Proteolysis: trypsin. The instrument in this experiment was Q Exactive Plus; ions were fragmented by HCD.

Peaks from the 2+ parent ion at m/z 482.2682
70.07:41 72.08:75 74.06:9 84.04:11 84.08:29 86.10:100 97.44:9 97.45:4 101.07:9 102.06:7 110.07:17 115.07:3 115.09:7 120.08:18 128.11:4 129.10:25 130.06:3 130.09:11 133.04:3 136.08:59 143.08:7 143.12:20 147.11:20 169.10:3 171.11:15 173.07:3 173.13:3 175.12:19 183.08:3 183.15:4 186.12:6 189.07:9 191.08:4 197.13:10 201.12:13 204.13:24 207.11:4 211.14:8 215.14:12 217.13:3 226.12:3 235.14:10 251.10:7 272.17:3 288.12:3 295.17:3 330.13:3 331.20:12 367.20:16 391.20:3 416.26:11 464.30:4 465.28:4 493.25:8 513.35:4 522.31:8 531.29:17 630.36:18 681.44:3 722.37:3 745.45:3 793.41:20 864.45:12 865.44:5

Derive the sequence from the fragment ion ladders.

The precursor has m/z 482.2682 and charge 2+, which gives a neutral mass of 962.522 Da.

Starting from water plus a proton (19.018), the y series reads from the C-terminus:
y1 175.12: +156.10 = R
y3 416.26: +241.14 = perhaps L/I + Q (order unknown)
y4 531.29: +115.03 = D
y5 630.36: +99.07 = V
y6 793.41: +163.05 = Y
y7 864.45: +71.04 = A
Step from the last y ion to MH+: 99.08 = V

So far the sequence reads VAYVD{241.14}R, with masses in place of the unread parts.

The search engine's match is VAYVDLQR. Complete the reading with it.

241.14 Da is LQ, whose residues add up to 241.143.
Calculated mass 962.519 Da; observed 962.522 Da.

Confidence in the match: confident, 99%
Peak annotations:
175.12: y1
416.26: y3
531.29: y4
630.36: y5
793.41: y6
864.45: y7
171.11: b2
143.12: a2
72.08: immonium V
84.04: immonium Q-NH3
86.10: immonium L/I
101.07: immonium Q
136.08: immonium Y